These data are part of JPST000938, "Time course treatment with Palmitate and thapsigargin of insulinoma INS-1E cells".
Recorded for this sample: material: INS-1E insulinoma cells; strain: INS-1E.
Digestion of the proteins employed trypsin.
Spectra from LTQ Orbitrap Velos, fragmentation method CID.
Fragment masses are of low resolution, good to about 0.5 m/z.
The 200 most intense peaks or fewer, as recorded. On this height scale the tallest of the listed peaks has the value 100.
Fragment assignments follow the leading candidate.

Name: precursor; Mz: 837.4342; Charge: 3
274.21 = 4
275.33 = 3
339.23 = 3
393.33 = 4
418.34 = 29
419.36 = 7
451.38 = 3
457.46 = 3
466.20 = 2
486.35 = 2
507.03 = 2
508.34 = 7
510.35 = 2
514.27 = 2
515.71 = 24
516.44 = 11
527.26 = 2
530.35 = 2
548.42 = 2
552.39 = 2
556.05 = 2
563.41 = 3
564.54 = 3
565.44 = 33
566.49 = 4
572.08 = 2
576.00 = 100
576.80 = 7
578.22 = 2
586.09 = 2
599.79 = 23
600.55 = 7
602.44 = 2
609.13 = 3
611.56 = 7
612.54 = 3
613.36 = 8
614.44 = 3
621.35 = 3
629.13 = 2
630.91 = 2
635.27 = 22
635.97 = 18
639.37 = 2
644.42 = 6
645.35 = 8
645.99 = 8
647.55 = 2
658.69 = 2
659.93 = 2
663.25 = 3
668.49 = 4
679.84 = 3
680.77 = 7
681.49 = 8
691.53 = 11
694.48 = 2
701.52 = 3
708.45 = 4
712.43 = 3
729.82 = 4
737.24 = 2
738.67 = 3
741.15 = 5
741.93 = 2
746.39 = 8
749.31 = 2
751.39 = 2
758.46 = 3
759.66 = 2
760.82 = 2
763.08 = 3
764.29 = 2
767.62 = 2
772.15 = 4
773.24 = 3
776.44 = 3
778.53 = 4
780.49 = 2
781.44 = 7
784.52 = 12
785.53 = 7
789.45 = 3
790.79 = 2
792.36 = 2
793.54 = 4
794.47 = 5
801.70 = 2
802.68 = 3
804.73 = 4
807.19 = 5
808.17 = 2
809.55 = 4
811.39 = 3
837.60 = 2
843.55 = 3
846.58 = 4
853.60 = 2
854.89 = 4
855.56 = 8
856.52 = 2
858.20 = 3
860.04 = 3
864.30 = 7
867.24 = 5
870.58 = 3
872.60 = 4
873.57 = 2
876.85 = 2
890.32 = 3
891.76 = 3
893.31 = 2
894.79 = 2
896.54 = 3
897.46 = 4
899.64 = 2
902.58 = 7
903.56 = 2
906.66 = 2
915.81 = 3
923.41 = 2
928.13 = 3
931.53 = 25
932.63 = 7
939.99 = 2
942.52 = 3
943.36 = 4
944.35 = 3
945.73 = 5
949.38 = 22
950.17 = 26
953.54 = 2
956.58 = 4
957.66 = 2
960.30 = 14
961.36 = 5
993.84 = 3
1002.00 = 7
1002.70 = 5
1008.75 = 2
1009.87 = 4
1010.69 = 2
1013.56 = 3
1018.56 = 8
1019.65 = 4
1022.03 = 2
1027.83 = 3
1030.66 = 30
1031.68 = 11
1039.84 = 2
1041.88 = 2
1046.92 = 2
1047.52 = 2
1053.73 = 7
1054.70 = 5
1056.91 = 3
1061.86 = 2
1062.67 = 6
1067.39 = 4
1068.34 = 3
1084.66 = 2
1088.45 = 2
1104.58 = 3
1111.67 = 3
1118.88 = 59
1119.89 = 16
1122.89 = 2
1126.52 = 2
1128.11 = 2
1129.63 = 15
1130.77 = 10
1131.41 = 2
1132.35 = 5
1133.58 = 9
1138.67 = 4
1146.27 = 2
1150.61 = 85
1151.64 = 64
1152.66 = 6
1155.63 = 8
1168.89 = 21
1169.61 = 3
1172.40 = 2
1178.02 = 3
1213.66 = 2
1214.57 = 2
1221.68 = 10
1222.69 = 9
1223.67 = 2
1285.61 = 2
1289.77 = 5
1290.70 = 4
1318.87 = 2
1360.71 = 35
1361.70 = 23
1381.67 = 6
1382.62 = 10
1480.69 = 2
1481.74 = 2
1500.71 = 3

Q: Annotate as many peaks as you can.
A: y4 = 508.34, y5 = 621.35, y8 = 956.58, y10 = 1150.61, y10^2 = 576.00, y11 = 1221.68, y12 = 1381.67, y12^2 = 691.53, b1 = 418.34, b4 = 701.52, b6 = 931.53, b7 = 1030.66, b8 = 1129.63, b8^2 = 565.44, b9 = 1289.77, b9^2 = 645.35, b10 = 1360.71, b19^2 = 1168.89, b8-18 = 1111.67, y6 or b5-18 = 784.52, b1 isotope = 419.36, b6 isotope = 932.63, y8 isotope = 957.66, b7 isotope = 1031.68, b8 isotope = 1130.77, y10 isotope = 1151.64, y11 isotope = 1222.69, b9 isotope = 1290.70, b10 isotope = 1361.70

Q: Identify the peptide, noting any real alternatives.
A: (itraq8)-LPADTEVVC(cam)APPTAYIDFAR
P(correct): 99%

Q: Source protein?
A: Triosephosphate isomerase (Tpi1, P48500, Rattus norvegicus), residues 34 to 53; number of other genes with the same peptide: 1.